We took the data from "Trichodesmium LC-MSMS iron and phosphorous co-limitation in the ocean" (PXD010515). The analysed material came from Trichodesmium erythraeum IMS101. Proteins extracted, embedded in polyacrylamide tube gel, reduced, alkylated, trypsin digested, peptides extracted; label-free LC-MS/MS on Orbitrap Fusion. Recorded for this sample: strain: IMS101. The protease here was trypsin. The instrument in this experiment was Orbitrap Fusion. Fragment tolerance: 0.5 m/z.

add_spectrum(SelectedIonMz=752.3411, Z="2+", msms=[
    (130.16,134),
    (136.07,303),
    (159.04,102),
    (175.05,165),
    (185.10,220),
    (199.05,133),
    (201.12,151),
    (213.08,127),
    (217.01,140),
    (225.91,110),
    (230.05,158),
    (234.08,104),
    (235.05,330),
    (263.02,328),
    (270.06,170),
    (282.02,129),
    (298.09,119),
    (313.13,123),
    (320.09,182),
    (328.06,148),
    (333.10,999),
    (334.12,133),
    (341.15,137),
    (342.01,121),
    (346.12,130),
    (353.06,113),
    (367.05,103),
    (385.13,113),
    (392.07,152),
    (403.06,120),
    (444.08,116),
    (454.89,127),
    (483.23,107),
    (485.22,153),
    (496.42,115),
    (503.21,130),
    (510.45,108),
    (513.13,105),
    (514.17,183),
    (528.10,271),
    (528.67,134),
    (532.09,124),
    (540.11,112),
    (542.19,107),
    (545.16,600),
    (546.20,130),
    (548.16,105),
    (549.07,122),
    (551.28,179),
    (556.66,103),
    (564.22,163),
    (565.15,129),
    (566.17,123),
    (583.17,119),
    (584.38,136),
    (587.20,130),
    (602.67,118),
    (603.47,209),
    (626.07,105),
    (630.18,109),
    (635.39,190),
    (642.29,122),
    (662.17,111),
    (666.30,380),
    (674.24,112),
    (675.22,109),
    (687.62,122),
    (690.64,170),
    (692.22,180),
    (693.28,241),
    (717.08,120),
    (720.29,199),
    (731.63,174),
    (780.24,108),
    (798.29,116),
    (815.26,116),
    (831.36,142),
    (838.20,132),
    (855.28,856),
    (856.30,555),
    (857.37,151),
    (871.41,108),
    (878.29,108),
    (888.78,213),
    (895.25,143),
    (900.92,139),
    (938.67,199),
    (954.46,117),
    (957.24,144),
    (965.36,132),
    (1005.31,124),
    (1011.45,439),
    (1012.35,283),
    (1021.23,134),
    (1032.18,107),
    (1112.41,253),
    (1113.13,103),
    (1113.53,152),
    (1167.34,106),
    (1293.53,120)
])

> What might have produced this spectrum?
FDETGVYFPDGTR
Posterior probability: 99%

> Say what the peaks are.
y1 (175.05), y3 (333.10), y5 (545.16), y6 (692.22), y7 (855.28), y8 (954.46), y9 (1011.45), y10 (1112.41), y10^2 (556.66), b2 (263.02), b3 (392.07), y6-H2O (674.24), b5-H2O (532.09), a2 (235.05), imm. Y (136.07), y5+i (546.20), y7+i (856.30), y9+i (1012.35)